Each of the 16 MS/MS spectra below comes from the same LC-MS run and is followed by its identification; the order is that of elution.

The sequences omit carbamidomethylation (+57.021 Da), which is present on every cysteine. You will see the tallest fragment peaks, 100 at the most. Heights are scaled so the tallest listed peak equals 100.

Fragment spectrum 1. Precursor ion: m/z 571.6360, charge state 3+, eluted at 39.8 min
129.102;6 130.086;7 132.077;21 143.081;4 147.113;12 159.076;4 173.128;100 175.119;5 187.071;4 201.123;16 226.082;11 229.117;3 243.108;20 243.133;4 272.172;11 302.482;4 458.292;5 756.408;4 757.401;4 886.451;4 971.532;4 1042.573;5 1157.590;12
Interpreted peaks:
173.13,a2+
243.11,internal NQ
201.12,b2+
147.11,y1+
1157.59,y10+
130.09,y1-NH3+
129.10,y1-H2O+
458.29,y4+
1042.57,y9+
187.07,internal DA
159.08,internal DA-CO
971.53,y8+
229.12,internal ID
Sequences that fit:
- SLNQIDAENNRPTLK, 90%
Mass error: +0.5 ppm
Intensity explained: 73%
Cleavages seen: 6 of 14
Residues whose order the peaks leave open: S1-L2, N3-I5, E8-R11, P12-L14

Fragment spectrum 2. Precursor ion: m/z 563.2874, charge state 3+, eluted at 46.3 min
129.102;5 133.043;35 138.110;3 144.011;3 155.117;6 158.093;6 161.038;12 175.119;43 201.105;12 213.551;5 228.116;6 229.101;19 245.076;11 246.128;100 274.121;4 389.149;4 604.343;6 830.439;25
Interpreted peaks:
246.13,a2+
175.12,y1+
133.04,a1+
830.44,y8+
245.08,internal DE
158.09,y1-NH3+
604.34,y6+
274.12,b2+
389.15,b3+
Sequences that fit:
- CLDEALRPESTAAVR, 90%
Mass error: +2.6 ppm
Intensity explained: 77%
Cleavages seen: 5 of 14
Residues whose order the peaks leave open: C1-L2, E4-R7, P8-E9, S10-V14

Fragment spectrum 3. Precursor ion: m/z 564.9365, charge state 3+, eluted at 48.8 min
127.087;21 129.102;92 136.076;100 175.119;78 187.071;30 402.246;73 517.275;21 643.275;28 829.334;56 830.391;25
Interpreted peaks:
136.08,imm Y
175.12,y1+
402.25,y4+
829.33,b8+
187.07,internal DA
643.28,b6+
517.28,y5+
Sequences that fit:
- NRDAADADALYDAGVR, 90%
Mass error: +0.8 ppm
Intensity explained: 74%
Cleavages seen: 5 of 15
Residues whose order the peaks leave open: N1-D6, A7-D8, A9-Y11, A13-V15

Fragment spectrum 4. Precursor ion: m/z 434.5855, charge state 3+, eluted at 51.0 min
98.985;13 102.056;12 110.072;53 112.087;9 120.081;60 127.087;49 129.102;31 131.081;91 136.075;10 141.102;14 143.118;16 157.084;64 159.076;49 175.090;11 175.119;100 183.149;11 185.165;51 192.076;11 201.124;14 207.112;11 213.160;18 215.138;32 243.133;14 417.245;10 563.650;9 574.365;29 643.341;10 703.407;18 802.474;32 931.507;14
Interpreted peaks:
175.12,y1+
131.08,a2+
159.08,b2+
802.47,y7+
574.37,y5+
703.41,y6+
931.51,y8+
102.06,imm E
112.09,imm R-NH3
Sequences that fit:
- SAVIEVEGLTKR, 99%
Mass error: -0.3 ppm
Intensity explained: 41%
Cleavages seen: 6 of 11
Residues whose order the peaks leave open: S1-A2, V3-I4, G8-K11

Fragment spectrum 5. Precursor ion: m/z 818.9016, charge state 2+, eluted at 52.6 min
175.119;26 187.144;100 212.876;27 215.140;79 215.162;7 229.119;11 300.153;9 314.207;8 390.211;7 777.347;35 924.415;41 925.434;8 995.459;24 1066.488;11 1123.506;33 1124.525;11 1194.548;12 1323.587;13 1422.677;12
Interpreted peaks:
187.14,a2+
215.14,b2+
924.42,y8+
777.35,y7+
1123.51,y11+
175.12,y1+
995.46,y9+
1323.59,y13+
1194.55,y12+
1422.68,y14+
1066.49,y10+
229.12,internal VE
300.15,internal VEA
314.21,b3+
390.21,y3+
Sequences that fit:
- TIVEAGAAFGSNESQR, 99%
Mass error: +2.1 ppm
Intensity explained: 89%
Cleavages seen: 10 of 15
Residues whose order the peaks leave open: T1-I2, G10-E13, S14-Q15

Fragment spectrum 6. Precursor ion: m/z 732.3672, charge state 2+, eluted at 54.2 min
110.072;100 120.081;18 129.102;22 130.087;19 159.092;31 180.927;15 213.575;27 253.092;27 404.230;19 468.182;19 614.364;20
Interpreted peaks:
110.07,imm H
159.09,imm W
253.09,internal HD
129.10,y1-H2O+
614.36,y5+
130.09,y1-NH3+
404.23,y3+
468.18,b4+
Sequences that fit:
- SQHDAPDVPIWAK, 90%
Mass error: -0.4 ppm
Intensity explained: 81%
Cleavages seen: 3 of 12
Residues whose order the peaks leave open: S1-D4, A5-V8, P9-I10, W11-K13

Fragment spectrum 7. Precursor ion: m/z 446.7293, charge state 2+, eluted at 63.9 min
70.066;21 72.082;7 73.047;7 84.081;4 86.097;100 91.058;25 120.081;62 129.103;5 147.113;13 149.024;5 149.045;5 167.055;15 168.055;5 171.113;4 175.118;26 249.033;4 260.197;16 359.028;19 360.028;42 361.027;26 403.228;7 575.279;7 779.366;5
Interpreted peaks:
86.10,imm L/I
120.08,imm F
175.12,y1+
575.28,y5+
403.23,y3+
779.37,y7+
171.11,b2+
Sequences that fit:
- LGFGDLDR, 99%
Mass error: -1.1 ppm
Intensity explained: 49%
Cleavages seen: 5 of 7
Residues whose order the peaks leave open: G4-D5, L6-D7

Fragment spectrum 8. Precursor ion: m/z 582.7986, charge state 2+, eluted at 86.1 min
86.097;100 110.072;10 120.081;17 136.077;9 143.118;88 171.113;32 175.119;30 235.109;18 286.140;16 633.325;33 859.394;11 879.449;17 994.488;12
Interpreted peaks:
86.10,imm L/I
143.12,a2+
633.33,y5+
171.11,b2+
175.12,y1+
120.08,imm F
879.45,y7+
286.14,b3+
994.49,y8+
Sequences that fit:
- GIDFVSELER, 90%
Mass error: +0.3 ppm
Intensity explained: 88%
Cleavages seen: 4 of 9
Residues whose order the peaks leave open: G1-I2, F4-V5, S6-E9

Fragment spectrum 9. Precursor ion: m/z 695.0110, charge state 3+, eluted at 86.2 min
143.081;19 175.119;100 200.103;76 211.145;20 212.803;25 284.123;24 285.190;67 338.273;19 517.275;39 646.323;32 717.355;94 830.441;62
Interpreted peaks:
175.12,y1+
717.36,y6+
200.10,b3+
830.44,y7+
517.28,y4+
646.32,y5+
284.12,internal PAD
211.15,internal LP
143.08,b2+
Sequences that fit:
- AAGLPADWNSGNVIAEQVDR, 90%
Mass error: -0.9 ppm
Intensity explained: 81%
Cleavages seen: 7 of 19
Residues whose order the peaks leave open: L4-V13, Q17-D19

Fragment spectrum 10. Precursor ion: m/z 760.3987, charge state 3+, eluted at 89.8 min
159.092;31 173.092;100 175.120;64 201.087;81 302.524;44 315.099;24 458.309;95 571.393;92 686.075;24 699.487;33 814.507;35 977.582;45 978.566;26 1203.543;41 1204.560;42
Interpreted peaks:
173.09,a2+
458.31,y4+
571.39,y5+
201.09,b2+
175.12,y1+
977.58,y8+
1203.54,b11+
814.51,y7+
699.49,y6+
Sequences that fit:
- AEETADRTLTDVYDKIGLLR, 90%
Mass error: -2.7 ppm
Intensity explained: 75%
Cleavages seen: 8 of 19
Residues whose order the peaks leave open: A1-E2, E3-D11, G17-L19

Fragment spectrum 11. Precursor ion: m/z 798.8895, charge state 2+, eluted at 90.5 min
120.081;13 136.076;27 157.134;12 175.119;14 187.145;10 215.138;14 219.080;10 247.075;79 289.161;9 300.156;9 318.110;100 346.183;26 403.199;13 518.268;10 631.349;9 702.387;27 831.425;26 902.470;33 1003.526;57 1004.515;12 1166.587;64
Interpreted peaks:
318.11,b3+
247.08,b2+
1166.59,y12+
1003.53,y11+
902.47,y10+
136.08,imm Y
702.39,y8+
346.18,y4+
831.43,y9+
175.12,y1+
518.27,y6+
219.08,a2+
300.16,internal DAI
289.16,y3+
631.35,y7+
Sequences that fit:
- MDAIYTAEALATGGGR, 99%
Mass error: +1.9 ppm
Intensity explained: 87%
Cleavages seen: 12 of 15
Residues whose order the peaks leave open: M1-D2, A11-T12

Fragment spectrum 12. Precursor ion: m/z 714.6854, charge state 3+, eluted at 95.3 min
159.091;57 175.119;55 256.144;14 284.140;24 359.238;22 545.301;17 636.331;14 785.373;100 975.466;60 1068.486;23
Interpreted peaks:
785.37,b7+
975.47,y9+
159.09,imm W
175.12,y1+
284.14,internal PW
359.24,y3+
545.30,y5+
256.14,internal PW-CO
Sequences that fit:
- VRDADLDPWVSDLDADALR, 90%
Mass error: -2.1 ppm
Intensity explained: 90%
Cleavages seen: 5 of 18
Residues whose order the peaks leave open: V1-D7, P8-V10, S11-D14, A15-D16, A17-L18

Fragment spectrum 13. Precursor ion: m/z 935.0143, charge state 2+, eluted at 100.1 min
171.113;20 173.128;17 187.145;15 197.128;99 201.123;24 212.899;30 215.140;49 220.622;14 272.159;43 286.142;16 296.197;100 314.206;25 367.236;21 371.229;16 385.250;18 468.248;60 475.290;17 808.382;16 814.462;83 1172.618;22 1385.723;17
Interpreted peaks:
296.20,b3-H2O+
197.13,b2-H2O+
814.46,y7+
468.25,internal PLEQ
215.14,b2+
272.16,internal TVA
314.21,b3+
201.12,internal TV
367.24,b4-H2O+
171.11,internal VA
385.25,b4+
1385.72,y12+
475.29,y4+
173.13,internal TV-CO
371.23,internal TVAV
286.14,internal AVD
187.15,a2+
Sequences that fit:
- ITVAVDVDELPLEQVTK, 90%
Mass error: -0.1 ppm
Intensity explained: 89%
Cleavages seen: 6 of 16
Residues whose order the peaks leave open: I1-T2, D6-L10, P11-E13, Q14-K17

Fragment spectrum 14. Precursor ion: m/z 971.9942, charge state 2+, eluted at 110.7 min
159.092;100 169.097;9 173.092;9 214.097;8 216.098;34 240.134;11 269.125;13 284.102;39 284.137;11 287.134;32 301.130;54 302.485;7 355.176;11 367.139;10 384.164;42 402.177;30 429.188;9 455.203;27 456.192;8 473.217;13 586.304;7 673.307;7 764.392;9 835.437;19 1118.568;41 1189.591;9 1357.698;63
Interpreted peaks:
159.09,imm W
1357.70,y13+
301.13,b2+
384.16,b3-H2O+
1118.57,y10+
284.10,b2-NH3+
216.10,internal NT
287.13,internal NTA
402.18,b3+
455.20,b4-H2O+
835.44,y8+
473.22,b4+
269.13,internal NTA-H2O
240.13,internal PAA
355.18,internal APW
169.10,internal PA
429.19,internal WAGN
173.09,internal TA
764.39,y7+
1189.59,y11+
456.19,b4-NH3+
586.30,b5+
Sequences that fit:
- WNTAIPAAPWAGNFLADK, 90%
Mass error: +0.1 ppm
Intensity explained: 93%
Cleavages seen: 8 of 17
Residues whose order the peaks leave open: W1-N2, P6-A7, P9-W10, G12-K18

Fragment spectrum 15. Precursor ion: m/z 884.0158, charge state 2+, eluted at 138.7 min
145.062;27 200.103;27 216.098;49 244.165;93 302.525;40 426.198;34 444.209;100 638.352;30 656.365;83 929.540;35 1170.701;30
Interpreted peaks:
444.21,b5+
244.17,y2+
656.37,b7+
216.10,b3+
426.20,b5-H2O+
638.35,b7-H2O+
145.06,b2+
Sequences that fit:
- SGAIDLVVIDSVAALVPK, 90%
Mass error: -1.1 ppm
Intensity explained: 76%
Cleavages seen: 5 of 17
Residues whose order the peaks leave open: S1-G2, I4-D5, L6-V7, V8-V16, P17-K18

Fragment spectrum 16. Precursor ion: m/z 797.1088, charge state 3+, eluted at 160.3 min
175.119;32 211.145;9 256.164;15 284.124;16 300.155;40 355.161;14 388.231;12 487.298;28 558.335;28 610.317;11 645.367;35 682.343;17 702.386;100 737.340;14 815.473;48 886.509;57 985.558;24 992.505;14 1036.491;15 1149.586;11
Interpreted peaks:
702.39,y8+
886.51,y10+
815.47,y9+
300.16,internal IAD
645.37,y7+
175.12,y1+
558.34,y6+
487.30,y5+
284.12,internal PEG
256.16,b3+
992.51,b11+
355.16,internal PEGA
388.23,y4+
610.32,b7+
211.15,internal LP
Sequences that fit:
- AALPEGAPDAVIADLVAIGSAVAAAR, 90%
Mass error: +1.4 ppm
Intensity explained: 85%
Cleavages seen: 11 of 25
Residues whose order the peaks leave open: A1-L3, P4-A7, P8-V11, I12-V16

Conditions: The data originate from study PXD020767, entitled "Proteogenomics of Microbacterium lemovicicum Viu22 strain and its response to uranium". Species of origin: Microbacterium sp. LEw-1055. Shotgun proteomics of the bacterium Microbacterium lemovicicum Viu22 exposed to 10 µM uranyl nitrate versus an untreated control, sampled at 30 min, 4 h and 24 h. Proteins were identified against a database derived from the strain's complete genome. Experimental condition: strain: Viu22. The proteins were cleaved with trypsin. Analysis was carried out on Q Exactive HF.